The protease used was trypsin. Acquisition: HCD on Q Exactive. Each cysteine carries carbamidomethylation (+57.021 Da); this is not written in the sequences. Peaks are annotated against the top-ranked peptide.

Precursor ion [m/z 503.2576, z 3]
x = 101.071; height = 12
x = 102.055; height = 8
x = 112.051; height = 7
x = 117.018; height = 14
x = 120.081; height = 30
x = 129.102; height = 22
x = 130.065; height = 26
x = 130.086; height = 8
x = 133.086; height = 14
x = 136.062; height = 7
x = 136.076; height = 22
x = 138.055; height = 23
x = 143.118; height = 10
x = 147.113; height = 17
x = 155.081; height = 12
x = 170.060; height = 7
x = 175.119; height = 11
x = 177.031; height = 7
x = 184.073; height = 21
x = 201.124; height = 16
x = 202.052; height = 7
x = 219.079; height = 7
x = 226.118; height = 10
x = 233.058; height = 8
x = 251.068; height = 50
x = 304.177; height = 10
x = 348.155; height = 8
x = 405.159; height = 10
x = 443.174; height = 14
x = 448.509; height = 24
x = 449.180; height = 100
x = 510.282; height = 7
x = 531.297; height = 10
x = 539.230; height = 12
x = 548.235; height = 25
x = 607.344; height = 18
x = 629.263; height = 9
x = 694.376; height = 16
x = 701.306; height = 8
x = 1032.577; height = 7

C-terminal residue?
Lysine, K.

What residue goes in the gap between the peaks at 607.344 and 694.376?
Gap of 87.032 observed, consistent with residue mass 87.032 for serine (S).

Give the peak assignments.
| m/z | ion |
|---|---|
| 129.102 | y1-H2O |
| 136.076 | imm(Y) |
| 607.344 | y5 |
| 147.113 | y1 |
| 694.376 | y6 |
| 155.081 | b2-CH4SO |
| 405.159 | b3 |
| 304.177 | y5++ |
| 130.086 | y1-NH3 |
| 701.306 | b7 |
| 219.079 | b2 |
| 1032.577 | y10 |

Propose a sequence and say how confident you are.
#1 AM[Oxidation]WAPGALSPSYLK, 0.99

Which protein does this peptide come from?
Chlorophyll a-b binding protein, chloroplastic (D9Q98_003933, A0A9D4TRC3), residues 38 to 51.